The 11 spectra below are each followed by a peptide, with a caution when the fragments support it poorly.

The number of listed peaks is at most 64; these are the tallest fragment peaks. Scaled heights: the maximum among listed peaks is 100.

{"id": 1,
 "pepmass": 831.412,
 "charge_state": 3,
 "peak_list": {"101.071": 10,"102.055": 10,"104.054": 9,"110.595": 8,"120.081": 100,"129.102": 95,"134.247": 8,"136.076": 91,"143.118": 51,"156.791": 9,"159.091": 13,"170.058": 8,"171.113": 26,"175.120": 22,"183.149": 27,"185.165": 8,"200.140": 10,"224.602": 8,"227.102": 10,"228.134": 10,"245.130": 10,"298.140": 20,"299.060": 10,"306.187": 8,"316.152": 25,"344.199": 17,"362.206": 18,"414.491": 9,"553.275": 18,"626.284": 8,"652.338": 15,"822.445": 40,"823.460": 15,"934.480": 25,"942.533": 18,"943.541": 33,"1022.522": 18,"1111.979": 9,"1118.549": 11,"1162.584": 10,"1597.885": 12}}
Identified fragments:
| m/z | ion |
|---|---|
| 120.081 | imm. F |
| 136.076 | imm. Y |
| 143.118 | a2+ |
| 822.445 | y7+ |
| 171.113 | b2+ |
| 934.480 | y8-NH3+ |
| 175.120 | y1+ |
| 1022.522 | y9+ |
| 553.275 | y4+ |
| 652.338 | y5+ |
| 1118.549 | b10+ |
| 228.134 | internal QV |
| 1162.584 | y11-CH4SO+ |
| 200.140 | internal QV-CO |
| 101.071 | imm. Q |
| 102.055 | imm. E |
| 104.054 | imm. M |
Best candidate: AVFGC[+71.0371]TLQQVFGM[+15.9949]AEGLVNYTR picked at isotope +1 (prob. 90%)
Source protein: 2,3-dihydroxybenzoate-AMP ligase (dhbE, P40871)
Protein's organism: Bacillus subtilis

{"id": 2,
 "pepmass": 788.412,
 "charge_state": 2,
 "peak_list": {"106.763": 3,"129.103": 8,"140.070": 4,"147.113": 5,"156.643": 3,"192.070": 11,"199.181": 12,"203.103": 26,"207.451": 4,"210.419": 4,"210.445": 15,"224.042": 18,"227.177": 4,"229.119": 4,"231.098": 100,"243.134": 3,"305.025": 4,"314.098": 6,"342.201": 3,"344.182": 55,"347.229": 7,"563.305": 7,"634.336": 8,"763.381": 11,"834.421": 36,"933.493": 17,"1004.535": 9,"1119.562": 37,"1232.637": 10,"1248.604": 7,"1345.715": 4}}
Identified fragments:
| m/z | ion |
|---|---|
| 231.098 | b2+ |
| 344.182 | b3+ |
| 1119.562 | y11+ |
| 834.421 | y8+ |
| 203.103 | a2+ |
| 933.493 | y9+ |
| 199.181 | internal LI-CO |
| 763.381 | y7+ |
| 1232.637 | y12+ |
| 1004.535 | y10+ |
| 129.103 | y1-H2O+ |
| 634.336 | y6+ |
| 347.229 | y3+ |
| 563.305 | y5+ |
| 147.113 | y1+ |
| 1345.715 | y13+ |
| 229.119 | internal IN[+0.9840] |
| 227.177 | internal LI |
| 243.134 | internal EL |
| 342.201 | internal LIN[+0.9840] |
Best candidate: TELIN[+0.9840]AVAEASELSK (prob. 99%)
Modified residues: deamidation on N5
Molecular formula: C67H114N16O27
Share of listed intensity explained: 82%
Backbone bonds with an ion: 11 of 14
Source protein: DNA-binding protein HU 1 (hbs, P08821)
Protein's organism: Bacillus subtilis

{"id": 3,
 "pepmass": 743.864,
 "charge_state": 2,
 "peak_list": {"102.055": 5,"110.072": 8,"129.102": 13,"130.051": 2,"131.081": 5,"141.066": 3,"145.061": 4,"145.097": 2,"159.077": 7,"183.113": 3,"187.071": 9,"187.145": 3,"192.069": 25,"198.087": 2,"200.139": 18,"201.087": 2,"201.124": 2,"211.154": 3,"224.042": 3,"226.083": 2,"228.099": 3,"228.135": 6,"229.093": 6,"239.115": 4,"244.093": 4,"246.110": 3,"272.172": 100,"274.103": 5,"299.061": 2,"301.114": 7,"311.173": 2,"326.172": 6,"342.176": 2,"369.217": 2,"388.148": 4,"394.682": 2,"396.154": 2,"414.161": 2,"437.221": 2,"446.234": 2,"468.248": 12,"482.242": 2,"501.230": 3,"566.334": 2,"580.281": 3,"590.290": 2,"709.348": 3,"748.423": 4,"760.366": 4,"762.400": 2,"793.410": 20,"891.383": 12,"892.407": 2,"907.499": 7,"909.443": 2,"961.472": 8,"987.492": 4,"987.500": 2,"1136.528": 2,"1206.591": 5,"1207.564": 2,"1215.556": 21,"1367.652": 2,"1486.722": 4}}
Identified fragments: -
Best candidate: unidentified

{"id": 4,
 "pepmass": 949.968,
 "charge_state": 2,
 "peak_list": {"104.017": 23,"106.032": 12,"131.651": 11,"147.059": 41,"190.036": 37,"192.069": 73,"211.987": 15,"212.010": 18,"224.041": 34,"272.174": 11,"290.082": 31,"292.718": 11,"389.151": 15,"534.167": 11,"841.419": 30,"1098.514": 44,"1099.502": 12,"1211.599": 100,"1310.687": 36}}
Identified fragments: -
Best candidate: no peptide assigned

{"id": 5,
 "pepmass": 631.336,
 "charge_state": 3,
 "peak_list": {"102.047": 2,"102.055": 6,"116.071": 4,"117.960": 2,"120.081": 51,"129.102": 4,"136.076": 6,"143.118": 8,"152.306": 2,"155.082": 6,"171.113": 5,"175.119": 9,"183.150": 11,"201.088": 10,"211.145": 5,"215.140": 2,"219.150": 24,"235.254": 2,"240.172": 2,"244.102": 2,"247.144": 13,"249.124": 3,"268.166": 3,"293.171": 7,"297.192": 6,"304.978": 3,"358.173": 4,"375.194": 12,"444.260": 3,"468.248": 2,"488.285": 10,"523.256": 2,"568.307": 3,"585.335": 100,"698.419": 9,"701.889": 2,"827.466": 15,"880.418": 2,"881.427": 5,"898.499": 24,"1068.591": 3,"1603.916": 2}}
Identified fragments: -
Best candidate: no confident match

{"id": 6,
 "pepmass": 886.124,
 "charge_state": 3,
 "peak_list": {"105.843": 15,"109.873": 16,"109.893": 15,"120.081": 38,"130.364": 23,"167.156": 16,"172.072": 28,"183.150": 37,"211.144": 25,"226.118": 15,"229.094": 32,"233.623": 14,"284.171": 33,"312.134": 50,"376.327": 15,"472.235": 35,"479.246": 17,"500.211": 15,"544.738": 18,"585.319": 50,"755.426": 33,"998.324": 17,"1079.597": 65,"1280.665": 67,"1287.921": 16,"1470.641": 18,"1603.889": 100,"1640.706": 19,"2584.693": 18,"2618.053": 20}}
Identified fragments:
| m/z | ion |
|---|---|
| 1603.889 | y15+ |
| 1280.665 | y12+ |
| 1079.597 | y10+ |
| 585.319 | y5+ |
| 312.134 | b4-H2O+ |
| 120.081 | imm. F |
| 183.150 | internal PI-CO |
| 472.235 | y4+ |
| 755.426 | y7+ |
| 284.171 | y2+ |
| 229.094 | b3+ |
| 172.072 | b2+ |
| 211.144 | internal PI |
| 226.118 | internal PQ |
Best candidate: NGGTFGSLMSTPILNSPQVGILGMHK (prob. 90%)
Modified residues: none
Molecular formula: C116H190N32O35S2
Share of listed intensity explained: 69%
Backbone bonds with an ion: 9 of 25
Source protein: Dihydrolipoyllysine-residue succinyltransferase component of 2-oxoglutarate dehydrogenase complex (odhB, P16263)
Protein's organism: Bacillus subtilis
Termini: one end was not made by the enzyme

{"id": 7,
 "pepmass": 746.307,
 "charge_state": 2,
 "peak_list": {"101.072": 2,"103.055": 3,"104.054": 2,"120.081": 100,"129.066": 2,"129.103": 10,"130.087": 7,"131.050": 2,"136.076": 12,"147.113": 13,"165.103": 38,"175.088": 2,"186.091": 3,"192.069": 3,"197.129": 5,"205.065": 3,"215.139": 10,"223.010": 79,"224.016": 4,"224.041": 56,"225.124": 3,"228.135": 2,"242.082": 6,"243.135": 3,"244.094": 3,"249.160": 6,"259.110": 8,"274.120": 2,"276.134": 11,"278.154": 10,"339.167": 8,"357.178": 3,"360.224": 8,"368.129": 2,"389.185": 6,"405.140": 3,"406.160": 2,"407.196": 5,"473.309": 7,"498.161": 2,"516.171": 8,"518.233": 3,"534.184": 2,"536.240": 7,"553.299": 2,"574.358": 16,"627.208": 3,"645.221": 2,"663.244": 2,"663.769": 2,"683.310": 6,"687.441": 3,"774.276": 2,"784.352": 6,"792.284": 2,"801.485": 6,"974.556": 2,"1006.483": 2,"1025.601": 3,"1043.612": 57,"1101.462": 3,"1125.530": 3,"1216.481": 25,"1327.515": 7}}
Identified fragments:
| m/z | ion |
|---|---|
| 120.081 | imm. F |
| 1216.481 | y10+ |
| 147.113 | y1+ |
| 136.076 | imm. Y |
| 276.134 | b2+ |
| 129.103 | y1-H2O+ |
| 278.154 | y2+ |
| 259.110 | b2-NH3+ |
| 130.087 | y1-NH3+ |
| 536.240 | y4+ |
| 683.310 | y5+ |
| 389.185 | y3-H2O+ |
| 784.352 | y6+ |
| 407.196 | y3+ |
| 1101.462 | y9+ |
| 518.233 | y4-H2O+ |
| 101.072 | imm. Q |
| 406.160 | internal FEE |
| 792.284 | b7-NH3+ |
| 104.054 | imm. M |
| 663.769 | y11-H2O++ |
Best candidate: FQDN[-17.0265]GYTFEEMK (prob. 70%); alternatively none of these (prob. 30%)

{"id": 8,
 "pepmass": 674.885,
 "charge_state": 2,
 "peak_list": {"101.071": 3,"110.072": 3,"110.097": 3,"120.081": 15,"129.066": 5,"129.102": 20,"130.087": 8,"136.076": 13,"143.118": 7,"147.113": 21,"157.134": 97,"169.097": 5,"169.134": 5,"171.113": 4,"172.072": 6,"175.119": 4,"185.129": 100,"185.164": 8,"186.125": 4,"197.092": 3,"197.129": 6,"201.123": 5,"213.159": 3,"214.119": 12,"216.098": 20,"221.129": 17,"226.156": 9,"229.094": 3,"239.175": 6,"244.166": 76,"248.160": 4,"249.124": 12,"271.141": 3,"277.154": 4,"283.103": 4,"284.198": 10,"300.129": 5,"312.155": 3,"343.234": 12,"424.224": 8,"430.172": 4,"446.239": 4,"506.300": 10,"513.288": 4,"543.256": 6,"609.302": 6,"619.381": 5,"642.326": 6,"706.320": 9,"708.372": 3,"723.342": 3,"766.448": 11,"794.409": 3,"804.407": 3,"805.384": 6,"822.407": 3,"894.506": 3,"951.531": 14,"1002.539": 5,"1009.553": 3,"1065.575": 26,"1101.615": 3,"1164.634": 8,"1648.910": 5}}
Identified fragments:
| m/z | ion |
|---|---|
| 185.129 | b2+ |
| 157.134 | a2+ |
| 244.166 | y2+ |
| 1065.575 | y10+ |
| 147.113 | y1+ |
| 129.102 | y1-H2O+ |
| 120.081 | imm. F |
| 951.531 | y9+ |
| 136.076 | imm. Y |
| 214.119 | internal VN |
| 343.234 | y3+ |
| 766.448 | y6+ |
| 284.198 | b3+ |
| 506.300 | y4+ |
| 226.156 | y2-H2O+ |
| 424.224 | internal FLY |
| 185.164 | internal LV-CO |
| 130.087 | y1-NH3+ |
| 1164.634 | y11+ |
| 172.072 | internal NG |
| 197.129 | internal VP |
| 169.134 | internal VP-CO |
| 619.381 | y5+ |
| 300.129 | internal NGGA |
| 129.066 | internal GA |
| 186.125 | internal VN-CO |
| 277.154 | internal LY |
| 271.141 | internal VNG |
| 229.094 | internal NGG |
| 101.071 | internal GA-CO |
| 894.506 | y8+ |
| 213.159 | internal LV |
Best candidate: ALVNGGAFLYVPK (prob. 99%)
Modified residues: none
Molecular formula: C65H101N15O16
Share of listed intensity explained: 75%
Backbone bonds with an ion: 10 of 12
Source protein: Iron-sulfur cluster assembly protein SufD (sufD, O32165)
Protein's organism: Bacillus subtilis
Termini: one end was not made by the enzyme

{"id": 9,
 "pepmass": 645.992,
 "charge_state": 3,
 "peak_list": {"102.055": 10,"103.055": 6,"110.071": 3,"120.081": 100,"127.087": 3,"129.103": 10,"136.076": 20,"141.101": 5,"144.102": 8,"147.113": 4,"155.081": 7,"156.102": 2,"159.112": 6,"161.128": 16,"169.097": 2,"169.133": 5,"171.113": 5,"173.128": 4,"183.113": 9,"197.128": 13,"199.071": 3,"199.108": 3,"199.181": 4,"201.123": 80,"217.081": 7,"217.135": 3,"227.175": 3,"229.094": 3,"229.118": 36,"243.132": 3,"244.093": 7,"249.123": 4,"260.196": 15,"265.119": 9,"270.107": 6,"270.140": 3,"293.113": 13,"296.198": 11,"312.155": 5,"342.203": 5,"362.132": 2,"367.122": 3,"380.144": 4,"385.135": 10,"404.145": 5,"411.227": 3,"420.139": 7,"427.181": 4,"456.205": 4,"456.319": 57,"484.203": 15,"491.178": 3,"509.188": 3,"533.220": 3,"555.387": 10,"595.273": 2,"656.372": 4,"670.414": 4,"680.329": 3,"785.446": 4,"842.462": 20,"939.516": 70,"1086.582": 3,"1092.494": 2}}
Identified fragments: -
Best candidate: no peptide assigned

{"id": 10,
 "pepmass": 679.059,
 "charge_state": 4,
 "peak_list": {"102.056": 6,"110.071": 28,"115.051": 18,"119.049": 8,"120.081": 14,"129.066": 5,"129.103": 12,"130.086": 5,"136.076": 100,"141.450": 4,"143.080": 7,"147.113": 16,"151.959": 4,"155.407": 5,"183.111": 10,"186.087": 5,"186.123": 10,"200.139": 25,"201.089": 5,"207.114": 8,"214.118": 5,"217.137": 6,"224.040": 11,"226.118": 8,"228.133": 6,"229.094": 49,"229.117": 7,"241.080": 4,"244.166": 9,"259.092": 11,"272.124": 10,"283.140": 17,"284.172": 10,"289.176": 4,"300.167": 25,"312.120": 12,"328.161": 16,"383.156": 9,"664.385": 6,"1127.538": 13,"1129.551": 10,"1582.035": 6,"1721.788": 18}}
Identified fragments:
| m/z | ion |
|---|---|
| 136.076 | imm. Y |
| 229.094 | b3+ |
| 110.071 | imm. H |
| 300.167 | a4+ |
| 1721.788 | y16+ |
| 115.051 | b2+ |
| 328.161 | b4+ |
| 147.113 | y1+ |
| 120.081 | imm. F |
| 1127.538 | y10+ |
| 129.103 | y1-H2O+ |
| 259.092 | internal EE |
| 284.172 | y2+ |
| 186.123 | internal NV-CO |
| 272.124 | internal EAA |
| 143.080 | internal AA |
| 229.117 | internal VE |
| 664.385 | y6+ |
| 102.056 | imm. E |
| 214.118 | internal NV |
| 130.086 | y1-NH3+ |
| 201.089 | internal EA |
| 241.080 | internal EE-H2O |
Best candidate: GGNVEEAAYTGDGEHVNSDFLN[-17.0265]GLHK (prob. 30%); alternatively GGNVEEAAYTGDGEHVN[-17.0265]SDFLNGLHK (prob. 5%); alternatively none of these (prob. 65%)

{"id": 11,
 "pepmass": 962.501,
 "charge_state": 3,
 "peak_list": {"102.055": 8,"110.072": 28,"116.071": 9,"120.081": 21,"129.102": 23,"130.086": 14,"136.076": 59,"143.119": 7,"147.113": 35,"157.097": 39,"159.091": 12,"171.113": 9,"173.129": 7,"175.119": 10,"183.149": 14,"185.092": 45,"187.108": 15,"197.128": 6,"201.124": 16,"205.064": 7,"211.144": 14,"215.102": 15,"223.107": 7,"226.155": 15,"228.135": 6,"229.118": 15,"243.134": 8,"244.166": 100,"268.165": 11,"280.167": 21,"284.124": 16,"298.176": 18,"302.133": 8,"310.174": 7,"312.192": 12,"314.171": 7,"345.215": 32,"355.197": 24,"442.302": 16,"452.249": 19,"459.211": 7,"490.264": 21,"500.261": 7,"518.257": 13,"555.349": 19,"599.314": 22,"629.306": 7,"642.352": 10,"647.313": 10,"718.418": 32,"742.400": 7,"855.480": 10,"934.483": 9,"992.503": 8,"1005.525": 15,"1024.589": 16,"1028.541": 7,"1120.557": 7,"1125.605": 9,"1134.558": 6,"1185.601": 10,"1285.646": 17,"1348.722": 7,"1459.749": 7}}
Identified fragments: -
Best candidate: none found

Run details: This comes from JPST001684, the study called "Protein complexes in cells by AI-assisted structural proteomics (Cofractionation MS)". Sample species: Bacillus subtilis subsp. subtilis str. 168. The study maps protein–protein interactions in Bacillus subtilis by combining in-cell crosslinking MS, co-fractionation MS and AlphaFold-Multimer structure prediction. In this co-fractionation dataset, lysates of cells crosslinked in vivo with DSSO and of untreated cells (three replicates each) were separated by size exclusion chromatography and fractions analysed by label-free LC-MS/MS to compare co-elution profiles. The protease here was trypsin. MS used: Q Exactive.